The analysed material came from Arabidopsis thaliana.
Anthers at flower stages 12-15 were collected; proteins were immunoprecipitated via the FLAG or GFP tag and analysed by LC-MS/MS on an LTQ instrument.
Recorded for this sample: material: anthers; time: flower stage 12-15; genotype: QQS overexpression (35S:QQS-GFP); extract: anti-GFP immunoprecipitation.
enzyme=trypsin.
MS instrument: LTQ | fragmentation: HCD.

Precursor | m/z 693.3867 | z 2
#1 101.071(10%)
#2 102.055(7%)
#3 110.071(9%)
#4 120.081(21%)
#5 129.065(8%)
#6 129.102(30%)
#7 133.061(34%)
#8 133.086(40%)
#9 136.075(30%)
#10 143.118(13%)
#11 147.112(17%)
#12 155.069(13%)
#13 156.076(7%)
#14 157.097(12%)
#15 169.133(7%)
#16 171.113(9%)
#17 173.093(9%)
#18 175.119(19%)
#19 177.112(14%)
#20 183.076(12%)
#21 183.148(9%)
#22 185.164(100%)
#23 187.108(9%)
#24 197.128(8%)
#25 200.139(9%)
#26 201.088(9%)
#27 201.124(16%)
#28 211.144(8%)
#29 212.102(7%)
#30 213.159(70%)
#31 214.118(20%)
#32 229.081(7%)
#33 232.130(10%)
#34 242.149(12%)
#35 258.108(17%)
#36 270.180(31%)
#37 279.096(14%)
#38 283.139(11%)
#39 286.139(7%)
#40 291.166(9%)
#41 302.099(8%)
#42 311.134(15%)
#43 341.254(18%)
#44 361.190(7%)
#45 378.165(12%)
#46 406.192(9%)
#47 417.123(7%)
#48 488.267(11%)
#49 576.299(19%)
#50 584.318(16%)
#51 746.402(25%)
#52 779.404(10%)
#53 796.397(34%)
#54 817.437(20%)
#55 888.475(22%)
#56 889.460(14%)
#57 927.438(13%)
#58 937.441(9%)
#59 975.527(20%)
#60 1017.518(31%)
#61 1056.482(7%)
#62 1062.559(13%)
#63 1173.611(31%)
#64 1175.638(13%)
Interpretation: LVGVEAAGLGLDSGK [99%]
Precursor error: +1.9 ppm | Intensity explained: 41% | Bonds covered: 10 of 14 | Order taken from the database: L1-V2, G8-L9, G10-L11, S13-G14
What each peak is: E immonium (102.055), y1-H2O (129.102), y1 (147.112), a2 (185.164), y2-NH3 (187.108), b2 (213.159), int. AGL (242.149), b3 (270.180), int. GVE (286.139), y3 (291.166), y4 (406.192), y6 (576.299), y8 (746.402), y9 (817.437), y10 (888.475), y11 (1017.518), y13 (1173.611)